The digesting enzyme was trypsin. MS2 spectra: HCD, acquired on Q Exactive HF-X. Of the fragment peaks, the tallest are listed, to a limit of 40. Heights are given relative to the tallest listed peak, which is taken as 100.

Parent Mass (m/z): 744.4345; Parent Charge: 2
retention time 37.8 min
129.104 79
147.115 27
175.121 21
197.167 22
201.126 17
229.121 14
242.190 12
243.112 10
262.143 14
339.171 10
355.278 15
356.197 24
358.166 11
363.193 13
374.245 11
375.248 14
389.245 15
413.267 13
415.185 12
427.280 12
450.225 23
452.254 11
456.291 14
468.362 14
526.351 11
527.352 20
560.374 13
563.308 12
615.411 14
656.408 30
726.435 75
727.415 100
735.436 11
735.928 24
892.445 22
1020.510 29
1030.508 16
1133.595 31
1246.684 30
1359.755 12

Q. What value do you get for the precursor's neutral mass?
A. The neutral mass is 1486.854 Da, from (m/z − 1.00728) × 2.

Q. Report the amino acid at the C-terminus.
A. Lysine (K)

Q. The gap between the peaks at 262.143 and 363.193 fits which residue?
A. Measured gap 101.050 versus residue mass 101.048: a match to threonine (T).

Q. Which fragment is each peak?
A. 129.10 [y1-H2O+]; 147.12 [y1+]; 242.19 [b2+]; 262.14 [y2+]; 355.28 [b3+]; 356.20 [LQN internal]; 363.19 [y3+]; 450.23 [y4+]; 468.36 [b4+]; 563.31 [y5+]; 735.44 [precursor-H2O++]; 735.93 [precursor-NH3++]; 892.45 [y8+]; 1020.51 [y9+]; 1133.60 [y10+]; 1246.68 [y11+]; 1359.76 [y12+]

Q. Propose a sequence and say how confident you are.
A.
#1 KLLLQNSQLSTDK [0.99]

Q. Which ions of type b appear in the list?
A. b2, b3 and b4.

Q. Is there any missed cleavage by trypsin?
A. 1 found, after K1.

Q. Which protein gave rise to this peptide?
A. DUF1129 domain-containing protein (C122C_0778, A0A9Q3SYD5, Leuconostoc gasicomitatum), residues 21 to 33.

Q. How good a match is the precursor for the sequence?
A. The error is +12.7 ppm, given a calculated m/z of 744.4250.